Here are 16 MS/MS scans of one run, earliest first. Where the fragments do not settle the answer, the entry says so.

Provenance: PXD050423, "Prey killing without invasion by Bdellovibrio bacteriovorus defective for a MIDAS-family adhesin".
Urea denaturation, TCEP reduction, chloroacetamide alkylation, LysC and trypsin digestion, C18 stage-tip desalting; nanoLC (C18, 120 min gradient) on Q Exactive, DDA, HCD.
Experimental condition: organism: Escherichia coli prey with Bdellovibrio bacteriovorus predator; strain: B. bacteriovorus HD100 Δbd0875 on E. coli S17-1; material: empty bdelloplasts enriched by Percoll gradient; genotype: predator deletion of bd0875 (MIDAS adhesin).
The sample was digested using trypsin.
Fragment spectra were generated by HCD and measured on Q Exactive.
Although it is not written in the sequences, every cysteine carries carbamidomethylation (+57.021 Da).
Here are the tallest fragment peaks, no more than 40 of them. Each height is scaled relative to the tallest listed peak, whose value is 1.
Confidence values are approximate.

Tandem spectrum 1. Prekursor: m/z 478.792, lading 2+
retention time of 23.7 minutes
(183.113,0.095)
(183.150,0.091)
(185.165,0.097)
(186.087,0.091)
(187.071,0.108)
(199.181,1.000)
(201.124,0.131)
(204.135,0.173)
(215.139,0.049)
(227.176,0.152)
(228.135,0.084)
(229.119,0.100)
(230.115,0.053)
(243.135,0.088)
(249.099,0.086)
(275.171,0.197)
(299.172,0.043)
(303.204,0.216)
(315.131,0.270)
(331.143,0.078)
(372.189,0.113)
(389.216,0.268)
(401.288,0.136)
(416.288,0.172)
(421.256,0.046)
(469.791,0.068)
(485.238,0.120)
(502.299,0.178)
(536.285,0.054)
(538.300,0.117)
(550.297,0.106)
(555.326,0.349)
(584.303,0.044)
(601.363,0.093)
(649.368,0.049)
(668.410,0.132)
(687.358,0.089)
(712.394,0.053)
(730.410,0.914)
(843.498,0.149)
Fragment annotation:
199.181  a2
730.410  y7
389.216  y4
275.171  y3
502.299  y5
204.135  y2
227.176  b2
843.498  y8
201.124  internal EV-CO
372.189  y4-NH3
229.119  internal EV
601.363  y6
186.087  internal NA
243.135  internal IE
228.135  internal IN
469.791  parent-H2O++
712.394  y7-H2O
215.139  internal IE-CO
299.172  internal INA
Best match: IIEVINAGK
Probability: 99%

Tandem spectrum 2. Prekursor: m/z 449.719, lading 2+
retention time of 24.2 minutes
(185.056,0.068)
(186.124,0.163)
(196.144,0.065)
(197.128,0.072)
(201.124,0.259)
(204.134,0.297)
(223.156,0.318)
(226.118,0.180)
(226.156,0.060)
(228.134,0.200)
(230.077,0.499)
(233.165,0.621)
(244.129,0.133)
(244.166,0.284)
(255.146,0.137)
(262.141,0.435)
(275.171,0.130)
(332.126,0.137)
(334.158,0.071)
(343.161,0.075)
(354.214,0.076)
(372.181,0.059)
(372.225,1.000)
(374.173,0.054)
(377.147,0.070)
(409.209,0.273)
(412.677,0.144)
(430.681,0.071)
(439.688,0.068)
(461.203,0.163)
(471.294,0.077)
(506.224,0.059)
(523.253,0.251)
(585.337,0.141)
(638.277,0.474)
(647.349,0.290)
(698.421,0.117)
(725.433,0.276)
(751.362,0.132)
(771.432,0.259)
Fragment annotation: -
Best match: no confident match

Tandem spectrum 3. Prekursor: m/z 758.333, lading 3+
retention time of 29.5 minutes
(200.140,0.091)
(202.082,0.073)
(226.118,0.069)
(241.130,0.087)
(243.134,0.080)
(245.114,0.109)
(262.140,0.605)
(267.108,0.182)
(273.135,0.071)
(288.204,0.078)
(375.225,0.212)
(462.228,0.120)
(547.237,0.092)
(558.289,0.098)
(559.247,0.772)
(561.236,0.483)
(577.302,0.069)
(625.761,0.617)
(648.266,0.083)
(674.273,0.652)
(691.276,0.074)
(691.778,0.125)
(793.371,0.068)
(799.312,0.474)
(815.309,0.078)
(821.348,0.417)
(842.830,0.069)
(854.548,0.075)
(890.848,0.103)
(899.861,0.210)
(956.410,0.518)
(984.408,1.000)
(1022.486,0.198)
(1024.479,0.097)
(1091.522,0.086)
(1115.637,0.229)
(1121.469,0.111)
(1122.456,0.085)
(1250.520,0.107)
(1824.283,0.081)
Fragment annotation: -
Best match: unidentified

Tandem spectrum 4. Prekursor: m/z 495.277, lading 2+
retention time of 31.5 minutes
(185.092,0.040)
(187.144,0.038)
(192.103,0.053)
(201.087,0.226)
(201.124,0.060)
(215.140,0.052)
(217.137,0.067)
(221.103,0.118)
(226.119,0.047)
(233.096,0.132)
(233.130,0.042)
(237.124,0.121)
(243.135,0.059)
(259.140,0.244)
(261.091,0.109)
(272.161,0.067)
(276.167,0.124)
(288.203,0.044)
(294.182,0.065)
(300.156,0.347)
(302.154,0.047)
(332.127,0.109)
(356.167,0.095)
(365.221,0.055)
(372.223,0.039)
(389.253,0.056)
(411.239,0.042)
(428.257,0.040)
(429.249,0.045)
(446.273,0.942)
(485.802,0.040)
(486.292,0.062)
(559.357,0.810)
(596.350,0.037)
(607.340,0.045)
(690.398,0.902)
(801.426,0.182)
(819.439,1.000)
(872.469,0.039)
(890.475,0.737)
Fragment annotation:
819.439  y7
690.398  y6
559.357  y5
300.156  b3
801.426  y7-H2O
233.096  internal MT
261.091  internal EM
272.161  a3
201.124  internal TV
243.135  internal LE
215.140  internal LE-CO
288.203  y2
Best match: GLEMTVALR
Probability: 80%

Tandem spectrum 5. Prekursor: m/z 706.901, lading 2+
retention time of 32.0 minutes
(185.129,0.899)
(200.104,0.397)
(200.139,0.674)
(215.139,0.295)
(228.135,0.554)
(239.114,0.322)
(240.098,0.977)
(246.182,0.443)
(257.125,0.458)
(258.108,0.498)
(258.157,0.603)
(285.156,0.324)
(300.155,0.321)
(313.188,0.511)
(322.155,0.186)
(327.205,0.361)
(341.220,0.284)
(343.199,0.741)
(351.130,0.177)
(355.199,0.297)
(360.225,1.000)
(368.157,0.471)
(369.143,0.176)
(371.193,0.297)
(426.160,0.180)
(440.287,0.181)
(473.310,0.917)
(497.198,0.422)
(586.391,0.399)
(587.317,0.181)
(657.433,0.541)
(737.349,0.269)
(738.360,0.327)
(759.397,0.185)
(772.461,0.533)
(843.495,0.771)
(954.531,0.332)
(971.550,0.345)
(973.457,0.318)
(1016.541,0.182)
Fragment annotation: -
Best match: unassigned

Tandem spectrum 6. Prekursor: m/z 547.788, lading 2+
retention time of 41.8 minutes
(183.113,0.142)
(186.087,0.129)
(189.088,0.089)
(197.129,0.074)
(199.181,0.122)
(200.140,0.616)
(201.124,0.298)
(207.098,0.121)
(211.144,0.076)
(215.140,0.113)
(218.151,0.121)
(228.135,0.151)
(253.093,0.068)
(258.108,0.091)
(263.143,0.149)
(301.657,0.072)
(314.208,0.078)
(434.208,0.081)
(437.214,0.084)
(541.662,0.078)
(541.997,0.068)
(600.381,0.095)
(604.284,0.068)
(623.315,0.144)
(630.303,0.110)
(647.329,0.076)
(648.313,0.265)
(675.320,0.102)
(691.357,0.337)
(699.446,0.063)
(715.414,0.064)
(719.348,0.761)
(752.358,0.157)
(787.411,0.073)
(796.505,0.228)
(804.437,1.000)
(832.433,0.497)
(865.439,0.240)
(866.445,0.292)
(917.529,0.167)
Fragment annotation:
719.348  y6
832.433  y7
263.143  b2
Best match: VYLDNAMIR
Probability: 40%

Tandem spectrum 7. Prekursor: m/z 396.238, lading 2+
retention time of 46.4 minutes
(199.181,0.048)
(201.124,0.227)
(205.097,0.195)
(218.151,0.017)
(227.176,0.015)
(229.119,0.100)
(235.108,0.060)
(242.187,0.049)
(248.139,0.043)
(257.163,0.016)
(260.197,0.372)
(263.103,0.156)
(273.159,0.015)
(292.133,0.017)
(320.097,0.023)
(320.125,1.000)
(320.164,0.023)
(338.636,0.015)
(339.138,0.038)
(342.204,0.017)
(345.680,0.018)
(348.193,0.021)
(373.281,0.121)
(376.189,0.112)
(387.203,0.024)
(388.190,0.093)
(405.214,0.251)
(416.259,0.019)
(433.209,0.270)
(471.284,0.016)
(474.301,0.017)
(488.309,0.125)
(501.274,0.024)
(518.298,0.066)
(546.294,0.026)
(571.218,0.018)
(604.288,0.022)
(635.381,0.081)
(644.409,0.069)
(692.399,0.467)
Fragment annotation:
320.125  internal GFD
692.399  y6
260.197  y2
433.209  internal GFDI
488.309  y4
373.281  y3
376.189  internal FDI
635.381  y5
242.187  y2-H2O
342.204  internal DIL
471.284  y4-NH3
Best match: VGFDILK
Probability: 95%

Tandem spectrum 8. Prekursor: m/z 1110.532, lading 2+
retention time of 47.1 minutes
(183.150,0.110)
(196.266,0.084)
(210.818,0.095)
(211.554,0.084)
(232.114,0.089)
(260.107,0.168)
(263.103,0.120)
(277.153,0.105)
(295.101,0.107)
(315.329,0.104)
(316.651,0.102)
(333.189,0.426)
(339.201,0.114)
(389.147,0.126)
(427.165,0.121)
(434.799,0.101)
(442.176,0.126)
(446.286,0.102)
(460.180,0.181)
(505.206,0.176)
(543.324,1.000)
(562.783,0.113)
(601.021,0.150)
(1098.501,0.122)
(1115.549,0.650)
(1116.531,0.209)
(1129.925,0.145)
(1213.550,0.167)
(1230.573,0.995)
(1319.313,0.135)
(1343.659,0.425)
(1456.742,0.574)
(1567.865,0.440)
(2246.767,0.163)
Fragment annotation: -
Best match: no reliable match

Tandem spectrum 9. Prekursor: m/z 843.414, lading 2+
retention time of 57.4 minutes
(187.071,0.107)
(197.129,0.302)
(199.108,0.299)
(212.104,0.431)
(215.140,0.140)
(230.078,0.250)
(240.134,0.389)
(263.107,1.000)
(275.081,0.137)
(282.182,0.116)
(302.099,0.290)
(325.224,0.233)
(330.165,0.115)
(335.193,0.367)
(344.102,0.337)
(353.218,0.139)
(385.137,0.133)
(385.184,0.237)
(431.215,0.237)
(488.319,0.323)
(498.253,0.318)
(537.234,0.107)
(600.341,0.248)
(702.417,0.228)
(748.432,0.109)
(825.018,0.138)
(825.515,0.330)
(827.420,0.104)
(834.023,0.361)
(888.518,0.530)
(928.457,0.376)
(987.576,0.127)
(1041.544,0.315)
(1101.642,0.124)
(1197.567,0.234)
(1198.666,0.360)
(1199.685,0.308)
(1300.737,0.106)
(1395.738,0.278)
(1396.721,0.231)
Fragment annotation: -
Best match: no confident match

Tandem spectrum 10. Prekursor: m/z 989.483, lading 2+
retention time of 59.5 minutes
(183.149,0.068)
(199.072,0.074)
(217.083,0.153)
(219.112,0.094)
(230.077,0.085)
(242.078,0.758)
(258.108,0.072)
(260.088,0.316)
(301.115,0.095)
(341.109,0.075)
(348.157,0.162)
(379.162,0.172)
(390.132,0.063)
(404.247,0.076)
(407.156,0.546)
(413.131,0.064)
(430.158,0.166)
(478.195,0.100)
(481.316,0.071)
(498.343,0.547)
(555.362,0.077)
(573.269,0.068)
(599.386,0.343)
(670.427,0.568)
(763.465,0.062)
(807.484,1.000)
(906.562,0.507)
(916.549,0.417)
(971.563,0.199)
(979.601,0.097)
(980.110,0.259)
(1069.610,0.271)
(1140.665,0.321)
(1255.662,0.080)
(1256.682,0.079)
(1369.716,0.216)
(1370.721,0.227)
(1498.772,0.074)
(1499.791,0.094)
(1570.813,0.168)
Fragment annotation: -
Best match: no peptide assigned

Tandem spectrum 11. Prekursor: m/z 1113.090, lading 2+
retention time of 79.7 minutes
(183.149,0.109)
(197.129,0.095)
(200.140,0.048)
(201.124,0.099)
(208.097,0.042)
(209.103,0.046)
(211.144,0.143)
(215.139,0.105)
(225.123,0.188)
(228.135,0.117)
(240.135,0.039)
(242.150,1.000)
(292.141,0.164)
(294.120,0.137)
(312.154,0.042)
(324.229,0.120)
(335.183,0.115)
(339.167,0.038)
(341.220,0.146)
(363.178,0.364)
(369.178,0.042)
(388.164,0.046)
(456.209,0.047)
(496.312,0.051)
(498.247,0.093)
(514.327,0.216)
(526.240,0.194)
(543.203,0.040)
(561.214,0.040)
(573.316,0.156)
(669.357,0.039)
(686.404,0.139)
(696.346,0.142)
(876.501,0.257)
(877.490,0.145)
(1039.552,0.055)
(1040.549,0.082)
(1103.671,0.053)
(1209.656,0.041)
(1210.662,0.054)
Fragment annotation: -
Best match: none found

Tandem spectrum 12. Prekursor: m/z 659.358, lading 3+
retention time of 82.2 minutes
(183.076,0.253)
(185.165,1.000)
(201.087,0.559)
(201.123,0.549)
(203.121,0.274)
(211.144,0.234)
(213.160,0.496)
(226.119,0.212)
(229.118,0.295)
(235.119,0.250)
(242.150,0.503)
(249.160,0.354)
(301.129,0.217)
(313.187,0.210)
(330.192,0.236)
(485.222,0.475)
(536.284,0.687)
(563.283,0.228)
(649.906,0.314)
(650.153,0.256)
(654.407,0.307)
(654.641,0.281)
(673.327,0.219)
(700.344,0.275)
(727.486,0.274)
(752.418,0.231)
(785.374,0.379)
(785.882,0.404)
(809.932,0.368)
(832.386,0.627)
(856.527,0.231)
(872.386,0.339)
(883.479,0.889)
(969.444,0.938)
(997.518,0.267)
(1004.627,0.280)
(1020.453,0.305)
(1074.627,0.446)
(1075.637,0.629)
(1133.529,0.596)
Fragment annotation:
883.479  y16++
809.932  y15++
211.144  b2
752.418  y14++
Best match: IPFDDTLGSLTARPGFLR
Probability: 60%

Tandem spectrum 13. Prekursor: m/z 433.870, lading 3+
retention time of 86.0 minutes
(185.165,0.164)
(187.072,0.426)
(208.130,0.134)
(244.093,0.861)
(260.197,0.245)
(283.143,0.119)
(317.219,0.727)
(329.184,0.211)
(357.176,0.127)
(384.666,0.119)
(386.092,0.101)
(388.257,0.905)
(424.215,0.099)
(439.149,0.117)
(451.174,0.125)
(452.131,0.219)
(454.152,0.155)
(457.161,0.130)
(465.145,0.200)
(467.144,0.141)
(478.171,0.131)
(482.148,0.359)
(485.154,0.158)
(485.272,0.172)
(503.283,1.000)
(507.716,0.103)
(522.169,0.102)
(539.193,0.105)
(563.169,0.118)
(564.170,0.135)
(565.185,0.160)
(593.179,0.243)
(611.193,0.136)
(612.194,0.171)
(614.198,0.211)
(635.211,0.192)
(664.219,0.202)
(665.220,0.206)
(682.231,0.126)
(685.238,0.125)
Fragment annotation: -
Best match: unidentified

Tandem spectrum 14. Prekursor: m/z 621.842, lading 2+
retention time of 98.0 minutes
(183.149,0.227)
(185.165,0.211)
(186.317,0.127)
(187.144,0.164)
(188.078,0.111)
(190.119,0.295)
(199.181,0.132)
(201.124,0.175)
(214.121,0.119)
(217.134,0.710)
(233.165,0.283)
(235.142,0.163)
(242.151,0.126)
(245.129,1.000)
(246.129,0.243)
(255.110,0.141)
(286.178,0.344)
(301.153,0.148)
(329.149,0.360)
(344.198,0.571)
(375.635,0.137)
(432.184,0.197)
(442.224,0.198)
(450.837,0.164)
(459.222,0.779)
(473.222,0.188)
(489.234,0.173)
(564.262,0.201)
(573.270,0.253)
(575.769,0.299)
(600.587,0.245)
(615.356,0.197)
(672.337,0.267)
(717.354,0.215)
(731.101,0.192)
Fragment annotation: -
Best match: no confident match

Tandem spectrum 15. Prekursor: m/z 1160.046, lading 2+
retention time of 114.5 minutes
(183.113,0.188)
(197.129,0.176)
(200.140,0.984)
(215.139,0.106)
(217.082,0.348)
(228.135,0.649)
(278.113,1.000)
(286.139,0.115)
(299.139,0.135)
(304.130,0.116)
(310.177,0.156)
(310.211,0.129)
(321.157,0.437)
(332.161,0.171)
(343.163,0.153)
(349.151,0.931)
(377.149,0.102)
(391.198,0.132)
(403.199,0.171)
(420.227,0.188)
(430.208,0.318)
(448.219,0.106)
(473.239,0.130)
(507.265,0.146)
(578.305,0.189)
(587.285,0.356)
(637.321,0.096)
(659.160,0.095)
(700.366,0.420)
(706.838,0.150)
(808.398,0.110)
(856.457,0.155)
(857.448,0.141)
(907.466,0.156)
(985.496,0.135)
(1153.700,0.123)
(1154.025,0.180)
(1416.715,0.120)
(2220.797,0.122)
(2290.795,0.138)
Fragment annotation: -
Best match: no reliable match

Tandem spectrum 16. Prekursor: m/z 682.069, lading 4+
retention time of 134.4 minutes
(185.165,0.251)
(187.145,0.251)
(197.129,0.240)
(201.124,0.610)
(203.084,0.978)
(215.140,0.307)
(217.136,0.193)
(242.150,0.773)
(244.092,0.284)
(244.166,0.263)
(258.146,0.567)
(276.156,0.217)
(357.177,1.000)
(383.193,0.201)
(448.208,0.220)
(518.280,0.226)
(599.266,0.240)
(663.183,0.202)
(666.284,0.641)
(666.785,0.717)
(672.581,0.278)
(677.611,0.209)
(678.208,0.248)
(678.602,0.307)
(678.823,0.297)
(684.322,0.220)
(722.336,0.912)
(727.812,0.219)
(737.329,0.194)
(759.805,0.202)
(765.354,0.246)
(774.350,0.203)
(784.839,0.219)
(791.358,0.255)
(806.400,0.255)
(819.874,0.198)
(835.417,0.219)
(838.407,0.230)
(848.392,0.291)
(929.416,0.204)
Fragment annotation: -
Best match: unidentified